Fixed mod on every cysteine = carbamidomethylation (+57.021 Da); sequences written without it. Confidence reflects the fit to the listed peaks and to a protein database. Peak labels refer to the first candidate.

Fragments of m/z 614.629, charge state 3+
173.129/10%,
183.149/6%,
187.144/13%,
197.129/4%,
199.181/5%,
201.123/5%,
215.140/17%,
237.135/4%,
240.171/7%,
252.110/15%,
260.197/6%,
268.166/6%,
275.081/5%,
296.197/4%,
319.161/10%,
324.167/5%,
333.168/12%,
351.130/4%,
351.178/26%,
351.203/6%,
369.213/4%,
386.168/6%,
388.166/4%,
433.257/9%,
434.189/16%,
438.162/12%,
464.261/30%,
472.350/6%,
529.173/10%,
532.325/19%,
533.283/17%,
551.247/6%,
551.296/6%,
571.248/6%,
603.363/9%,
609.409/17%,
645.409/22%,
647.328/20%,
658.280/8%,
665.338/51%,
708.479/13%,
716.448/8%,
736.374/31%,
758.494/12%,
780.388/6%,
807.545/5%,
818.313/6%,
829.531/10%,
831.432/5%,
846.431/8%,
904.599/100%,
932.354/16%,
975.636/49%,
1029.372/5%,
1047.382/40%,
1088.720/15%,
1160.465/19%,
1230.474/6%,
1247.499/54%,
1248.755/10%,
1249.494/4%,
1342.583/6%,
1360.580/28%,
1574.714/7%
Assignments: a3 (240.171) | b3 (268.166) | y3 (319.161) | b4-H2O (351.203) | b4 (369.213) | y4 (434.189) | y5 (571.248) | y6 (658.280) | y7 (818.313) | y8 (932.354) | y9-H2O (1029.372) | y9 (1047.382) | y10 (1160.465) | y11-NH3 (1230.474) | y11 (1247.499) | y12 (1360.580) | y14 (1574.714)
Potential peptides:
#1 GPITLLSLDNCSHN(+0.98)GDK (99%)
Molecular formula: C76H124N22O29S | Theoretical neutral mass: 1840.8625 Da | Explained intensity: 27% | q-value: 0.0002 | Source protein: Mannitol dehydrogenase family protein (FUT82_00220, A0AAE6M5X3)

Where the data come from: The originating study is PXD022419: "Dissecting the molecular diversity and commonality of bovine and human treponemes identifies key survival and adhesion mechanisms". Experimental condition: organism: Treponema phagedenis; material: cell pellet. Proteins were digested with trypsin. Instrument | Q Exactive.